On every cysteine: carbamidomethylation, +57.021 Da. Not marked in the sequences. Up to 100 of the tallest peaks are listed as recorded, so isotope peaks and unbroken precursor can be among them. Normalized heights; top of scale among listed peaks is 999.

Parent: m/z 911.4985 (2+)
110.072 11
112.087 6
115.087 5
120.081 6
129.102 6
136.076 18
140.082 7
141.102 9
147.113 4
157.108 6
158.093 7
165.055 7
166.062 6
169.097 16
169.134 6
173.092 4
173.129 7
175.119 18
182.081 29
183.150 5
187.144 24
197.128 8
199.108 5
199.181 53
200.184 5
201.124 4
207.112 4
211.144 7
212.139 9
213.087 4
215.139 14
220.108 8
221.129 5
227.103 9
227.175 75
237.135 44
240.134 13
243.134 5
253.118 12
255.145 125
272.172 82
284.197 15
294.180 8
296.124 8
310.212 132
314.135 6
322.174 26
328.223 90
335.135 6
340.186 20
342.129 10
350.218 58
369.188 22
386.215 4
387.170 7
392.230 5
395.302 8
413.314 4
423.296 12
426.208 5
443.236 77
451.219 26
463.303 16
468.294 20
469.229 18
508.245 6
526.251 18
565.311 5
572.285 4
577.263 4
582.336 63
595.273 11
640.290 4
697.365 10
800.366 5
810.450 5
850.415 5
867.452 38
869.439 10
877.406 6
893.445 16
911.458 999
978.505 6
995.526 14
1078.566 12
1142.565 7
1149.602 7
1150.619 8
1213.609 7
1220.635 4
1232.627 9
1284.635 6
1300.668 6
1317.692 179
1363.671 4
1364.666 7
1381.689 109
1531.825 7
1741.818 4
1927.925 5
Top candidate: IITIPAAM(ox)QGLDNPVPR - 99%
Molecular formula: C80H136N22O24S | Calculated monoisotopic mass: 1820.9819 Da | Precursor error: +0.3 ppm | Observed mass: 1820.982 Da | Stretches of unproven order: Q9-G10, P14-V15
Annotation:
y13-CH4SO+	1317.692
b3-H2O+	310.212
y2-NH3+	255.145
y13+	1381.689
b3+	328.223
y2+	272.172
b2+	227.175
y5+	582.336
a2+	199.181
internal-IT-CO	187.144
y4+	468.294
y1+	175.119
internal-PA	169.097
internal-IT	215.139
y9+	995.526
internal-PAA	240.134
b4-H2O+	423.296
y10-CH4SO+	1078.566
y6+	697.365
internal-PA-CO	141.102
internal-PVP	294.180
internal-PV	197.128
y1-NH3+	158.093
y11+	1213.609
y10+	1142.565
internal-IP	211.144
internal-PAAM(ox)	387.170
y15-CH4SO+	1531.825
y11-CH4SO+	1149.602
y13-NH3+	1364.666
internal-PV-CO	169.134
immonium R-NH3	112.087
y1-H2O+	157.108
y9-NH3+	978.505
y12+	1284.635
y5-NH3+	565.311
internal-IP-CO	183.150
a2+ 13C	200.184
y7+	810.450
y12-CH4SO+	1220.635
y13-H2O+	1363.671

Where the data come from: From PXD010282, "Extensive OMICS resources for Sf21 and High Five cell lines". The study covers Spodoptera frugiperda and Trichoplusia ni. Recorded for this sample: strain: Sf21; material: cells; extract: tryptic peptides, high pH reversed-phase prefractionated; method: MaxQuant Andromeda peak list, HCD FTMS. Protease used: trypsin. Fragment peaks have been charge-reduced to 1+ wherever their charge could be determined.